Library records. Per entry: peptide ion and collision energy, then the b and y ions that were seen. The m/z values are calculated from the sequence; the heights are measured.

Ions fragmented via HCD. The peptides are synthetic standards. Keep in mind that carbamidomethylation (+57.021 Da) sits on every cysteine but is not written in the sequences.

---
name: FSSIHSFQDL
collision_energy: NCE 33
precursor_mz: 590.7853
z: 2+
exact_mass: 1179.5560
mz_values: [132.1019, 235.1077, 247.1288, 322.1397, 330.1610, 375.1874, 467.7245, 525.2380, 572.2827, 659.3148, 746.3468, 806.3832, 859.4308, 934.4418, 946.4629, 1033.4949, 1049.4686]
intensity_values: [999, 629, 959, 70, 40, 90, 30, 70, 599, 609, 320, 250, 100, 350, 270, 360, 589]
ann: ["y1", "b2", "y2", "b3", "b6 2+", "y3", "b8 2+", "b9 2+", "b5", "b6", "y6", "b7", "y7", "b8", "y8", "y9", "b9"]

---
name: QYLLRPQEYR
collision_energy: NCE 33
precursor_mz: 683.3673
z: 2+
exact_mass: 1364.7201
mz_values: [175.1190, 292.1292, 338.1823, 346.6718, 405.2133, 537.8063, 619.3380, 692.3362, 899.5098, 1028.5524, 1191.6157]
intensity_values: [330, 170, 999, 40, 110, 50, 50, 470, 40, 559, 100]
ann: ["y1", "b2", "y2", "y5 2+", "b3", "y8 2+", "y9 2+", "y5", "b7", "b8", "b9"]

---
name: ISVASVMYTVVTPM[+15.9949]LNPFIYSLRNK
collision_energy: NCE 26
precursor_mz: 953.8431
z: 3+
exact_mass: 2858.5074
mz_values: [201.1234, 300.1918, 371.2289, 530.3409, 557.3293, 569.3244, 617.3729, 626.3458, 780.4363, 804.9319, 855.4558, 893.5203, 904.9900, 954.5242, 1005.0480, 1086.5797, 1137.6415, 1152.1000, 1201.6342, 1245.1501, 1251.6653, 1280.6687, 1608.8567, 1709.9043, 1808.9728]
intensity_values: [70, 60, 40, 30, 30, 30, 30, 30, 60, 200, 120, 30, 120, 999, 120, 150, 90, 240, 70, 110, 40, 90, 90, 40, 30]
ann: ["b2", "b3", "b4", "y4", "b6", "y9 2+", "y5", "y10 2+", "y6", "y13 2+", "y14 2+", "y7", "y15 2+", "y16 2+", "y17 2+", "y18 2+", "y9", "y19 2+", "y20 2+", "y21 2+", "b12", "y22 2+", "y13", "y14", "y15"]

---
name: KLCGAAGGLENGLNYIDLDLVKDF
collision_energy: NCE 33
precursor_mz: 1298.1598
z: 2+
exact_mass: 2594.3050
mz_values: [242.1863, 281.1132, 409.2082, 459.2384, 508.2766, 530.2755, 564.7770, 601.3126, 621.3607, 658.3341, 678.3405, 715.3556, 736.3876, 759.8721, 816.4141, 828.4396, 849.4716, 873.9276, 930.4697, 957.4822, 964.4986, 987.9831, 1071.5251, 1077.5826, 1128.5466, 1177.5703, 1215.6204, 1240.6460, 1241.6307, 1354.6890, 1355.6736, 1518.7369]
intensity_values: [60, 30, 999, 40, 220, 190, 120, 320, 130, 120, 210, 100, 110, 440, 50, 240, 120, 90, 20, 260, 150, 90, 140, 60, 80, 20, 130, 40, 160, 40, 90, 20]
ann: ["b2", "y2", "y3", "b4", "y4", "b5", "b12 2+", "b6", "y5", "b7", "b14 2+", "b8", "y6", "b15 2+", "b16 2+", "b9", "y7", "b17 2+", "b18 2+", "b10", "y8", "b19 2+", "b11", "y9", "b12", "y22 2+", "b23 2+", "y10", "b13", "y11", "b14", "b15"]

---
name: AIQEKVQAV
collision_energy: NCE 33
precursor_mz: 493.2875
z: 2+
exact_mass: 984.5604
mz_values: [118.0863, 185.1284, 189.1234, 313.1870, 317.1819, 399.2294, 401.2269, 416.2504, 442.2296, 457.7689, 544.3453, 570.3246, 669.3930, 673.3879, 797.4516, 801.4465, 868.4887]
intensity_values: [749, 939, 679, 300, 170, 60, 90, 70, 170, 20, 490, 60, 290, 719, 240, 999, 110]
ann: ["y1", "b2", "y2", "b3", "y3", "b7 2+", "y7 2+", "y4", "b4", "y8 2+", "y5", "b5", "b6", "y6", "b7", "y7", "b8"]

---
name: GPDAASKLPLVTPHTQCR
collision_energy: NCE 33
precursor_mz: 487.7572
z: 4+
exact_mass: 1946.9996
mz_values: [155.0815, 175.1190, 270.1085, 314.1585, 335.1496, 341.1456, 351.1610, 399.6874, 403.5450, 412.1827, 450.2112, 463.2082, 499.2147, 499.7455, 556.2875, 564.2559, 598.6490, 604.8138, 627.3097, 661.3559, 701.3148, 740.3937, 798.3676, 899.4152, 998.4836, 1111.5677, 1208.6205]
intensity_values: [190, 60, 280, 10, 40, 80, 290, 559, 300, 100, 170, 70, 60, 190, 150, 310, 60, 609, 80, 90, 150, 70, 999, 390, 230, 50, 50]
ann: ["b2", "y1", "b3", "b7 2+", "y2", "b4", "y5 2+", "y6 2+", "y10 3+", "b5", "y7 2+", "y3", "b6", "y8 2+", "y9 2+", "y4", "y16 3+", "y10 2+", "b7", "y11 2+", "y5", "b8", "y6", "y7", "y8", "y9", "y10"]

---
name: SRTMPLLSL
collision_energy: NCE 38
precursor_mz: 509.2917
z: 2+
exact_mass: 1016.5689
mz_values: [132.1019, 219.1339, 238.6179, 244.1404, 287.1443, 343.6863, 345.1881, 476.2286, 573.2814, 686.3654, 799.4495, 886.4815]
intensity_values: [390, 609, 10, 40, 90, 10, 50, 500, 50, 999, 350, 80]
ann: ["y1", "y2", "b4 2+", "b2", "b5 2+", "b6 2+", "b3", "b4", "b5", "b6", "b7", "b8"]

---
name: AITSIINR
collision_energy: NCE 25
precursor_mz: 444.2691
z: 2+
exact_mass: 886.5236
mz_values: [175.1190, 185.1284, 286.1761, 289.1619, 352.2085, 373.2082, 402.2459, 515.3300, 602.3621, 703.4097]
intensity_values: [20, 280, 60, 40, 100, 10, 210, 150, 260, 999]
ann: ["y1", "b2", "b3", "y2", "y6 2+", "b4", "y3", "y4", "y5", "y6"]

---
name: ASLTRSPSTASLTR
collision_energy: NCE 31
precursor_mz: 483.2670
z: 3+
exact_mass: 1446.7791
mz_values: [159.0764, 175.1190, 238.6450, 274.1635, 276.1666, 308.6743, 324.6874, 357.2007, 373.2082, 389.2507, 400.7167, 416.7298, 451.2405, 460.2458, 476.2827, 529.3093, 538.2964, 547.3198, 588.8202, 616.3413, 645.3622, 648.3675, 688.8782, 713.3940, 735.3995, 800.4261, 832.4523, 901.4738, 919.4843]
intensity_values: [210, 170, 10, 20, 90, 10, 10, 30, 20, 110, 10, 10, 50, 20, 539, 60, 100, 290, 769, 90, 999, 180, 519, 20, 190, 60, 40, 60, 40]
ann: ["b2", "y1", "y4 2+", "y5 2+", "y2", "b6 2+", "y6 2+", "b7 2+", "b4", "y3", "b8 2+", "y8 2+", "b9 2+", "y9 2+", "y4", "b5", "y10 2+", "y5", "y11 2+", "b6", "y12 2+", "y6", "y13 2+", "b7", "y7", "b8", "y8", "b9", "y9"]

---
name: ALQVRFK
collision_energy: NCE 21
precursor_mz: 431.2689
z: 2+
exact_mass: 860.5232
mz_values: [147.1128, 185.1284, 294.1812, 313.1870, 339.2083, 395.7503, 412.2554, 450.2823, 549.3508, 568.3566, 677.4093, 715.4250, 790.4934]
intensity_values: [60, 390, 50, 150, 559, 380, 20, 130, 440, 70, 999, 80, 20]
ann: ["y1", "b2", "y2", "b3", "y5 2+", "y6 2+", "b4", "y3", "y4", "b5", "y5", "b6", "y6"]

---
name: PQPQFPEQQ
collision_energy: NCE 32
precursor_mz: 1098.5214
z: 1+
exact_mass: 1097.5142
mz_values: [147.0764, 226.1186, 275.1350, 451.2299, 501.2303, 598.2984, 648.2988, 873.4101]
intensity_values: [40, 909, 140, 230, 999, 370, 490, 629]
ann: ["y1", "b2", "y2", "b4", "y4", "b5", "y5", "y7"]

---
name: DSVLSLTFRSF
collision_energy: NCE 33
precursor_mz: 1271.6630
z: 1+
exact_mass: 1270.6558
mz_values: [203.0663, 253.1183, 302.1347, 409.2194, 415.2187, 502.2508, 556.2878, 615.3348, 657.3355, 716.3825, 770.4196, 857.4516, 970.5356, 1019.5520, 1069.6040, 1106.5841, 1156.6361]
intensity_values: [20, 20, 180, 90, 110, 140, 100, 40, 70, 80, 70, 60, 40, 240, 20, 90, 999]
ann: ["b2", "y2", "b3", "y3", "b4", "b5", "y4", "b6", "y5", "b7", "y6", "y7", "y8", "b9", "y9", "b10", "y10"]

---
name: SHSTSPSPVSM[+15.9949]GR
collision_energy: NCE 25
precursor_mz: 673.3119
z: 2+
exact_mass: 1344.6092
mz_values: [225.0982, 232.1404, 312.1302, 379.1758, 413.1779, 423.7105, 466.2079, 500.2100, 561.2664, 597.2627, 629.7959, 662.3290, 684.2947, 749.3610, 846.4138, 880.4159, 933.4459, 1034.4935, 1121.5255]
intensity_values: [999, 20, 260, 10, 170, 10, 50, 460, 20, 10, 140, 120, 120, 50, 989, 50, 320, 350, 819]
ann: ["b2", "y2", "b3", "y3", "b4", "y8 2+", "y4", "b5", "y11 2+", "b6", "y12 2+", "y6", "b7", "y7", "y8", "b9", "y9", "y10", "y11"]